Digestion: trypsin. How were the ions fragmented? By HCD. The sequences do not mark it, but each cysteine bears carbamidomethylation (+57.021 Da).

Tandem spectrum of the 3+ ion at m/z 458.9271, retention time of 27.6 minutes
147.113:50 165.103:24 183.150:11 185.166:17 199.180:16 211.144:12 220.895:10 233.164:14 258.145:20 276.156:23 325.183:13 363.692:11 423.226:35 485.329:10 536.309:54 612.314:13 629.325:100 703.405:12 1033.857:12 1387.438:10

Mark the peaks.
629.325 = b6; 536.309 = y4; 147.113 = y1; 423.226 = y3; 276.156 = y2; 258.145 = b5²⁺; 211.144 = int PL; 183.150 = int PL-CO; 363.692 = b7²⁺

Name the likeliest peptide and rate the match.
TGIKDNPLIFEK (99%)

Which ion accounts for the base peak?
That's b6 at m/z 629.325, in other words the first 6 residues (TGIKDN), charge 1+.

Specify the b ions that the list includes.
b5, b6 and b7.

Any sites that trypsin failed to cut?
Yes, 1; the enzyme did not cut after K4.

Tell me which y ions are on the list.
y1, y2, y3 and y4.